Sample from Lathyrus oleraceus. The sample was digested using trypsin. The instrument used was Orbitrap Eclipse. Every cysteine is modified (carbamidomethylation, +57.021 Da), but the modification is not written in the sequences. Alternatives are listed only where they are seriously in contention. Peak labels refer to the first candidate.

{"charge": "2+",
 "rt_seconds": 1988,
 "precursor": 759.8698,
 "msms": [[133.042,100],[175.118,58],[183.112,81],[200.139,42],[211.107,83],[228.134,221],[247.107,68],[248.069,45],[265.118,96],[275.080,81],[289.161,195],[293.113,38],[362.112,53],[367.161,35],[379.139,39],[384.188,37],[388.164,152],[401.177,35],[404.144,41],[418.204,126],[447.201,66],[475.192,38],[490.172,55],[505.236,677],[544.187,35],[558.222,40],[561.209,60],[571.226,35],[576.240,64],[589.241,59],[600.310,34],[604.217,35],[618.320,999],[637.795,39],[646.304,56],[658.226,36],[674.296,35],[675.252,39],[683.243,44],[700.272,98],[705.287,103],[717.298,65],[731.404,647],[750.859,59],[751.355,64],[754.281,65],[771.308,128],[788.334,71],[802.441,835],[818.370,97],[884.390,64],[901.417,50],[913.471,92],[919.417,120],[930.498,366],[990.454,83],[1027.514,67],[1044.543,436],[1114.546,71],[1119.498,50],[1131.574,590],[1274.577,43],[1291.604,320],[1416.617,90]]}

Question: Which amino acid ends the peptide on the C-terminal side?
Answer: Arginine, R.

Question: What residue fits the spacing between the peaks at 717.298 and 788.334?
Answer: The residue matching the gap of 71.036 is alanine (A), residue mass 71.037.

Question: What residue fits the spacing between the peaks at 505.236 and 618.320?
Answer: The observed gap, 113.084, agrees with the residue mass of leucine or isoleucine (L/I), 113.084.

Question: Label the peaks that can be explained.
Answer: {"175.118": "y1", "289.161": "y2", "418.204": "y3", "505.236": "y4", "618.320": "y5", "731.404": "y6", "802.441": "y7", "930.498": "y8", "1044.543": "y9", "1131.574": "y10", "1291.604": "y11", "646.304": "y11 2+", "228.134": "b2", "388.164": "b3", "475.192": "b4", "589.241": "b5", "717.298": "b6", "788.334": "b7", "901.417": "b8", "401.177": "y3-NH3", "600.310": "y5-H2O", "913.471": "y8-NH3", "1027.514": "y9-NH3", "1114.546": "y10-NH3", "1274.577": "y11-NH3", "637.795": "y11-NH3 2+", "211.107": "b2-NH3", "571.226": "b5-H2O", "700.272": "b6-NH3", "771.308": "b7-NH3", "884.390": "b8-NH3", "200.139": "a2", "447.201": "a4", "750.859": "precursor-H2O 2+", "751.355": "precursor-NH3 2+", "248.069": "int(CS)", "275.080": "int(NC)", "362.112": "int(NCS)", "490.172": "int(CSNQ)", "133.042": "immonium C(cam)"}

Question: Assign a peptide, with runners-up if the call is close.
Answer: LNCSNQAILSENR
Estimated probability: 99%

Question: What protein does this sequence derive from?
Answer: Cytochrome P450 monooxygenase 37 (KIW84_044339, A0A9D5AVA3, Pisum sativum), residues 300 to 312.

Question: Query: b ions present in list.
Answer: b2, b3, b4, b5, b6, b7 and b8.

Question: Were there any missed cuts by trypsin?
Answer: Count: 0.

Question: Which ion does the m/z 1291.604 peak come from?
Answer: m/z 1291.604 represents y11, namely the last 11 residues (CSNQAILSENR), charge 1+.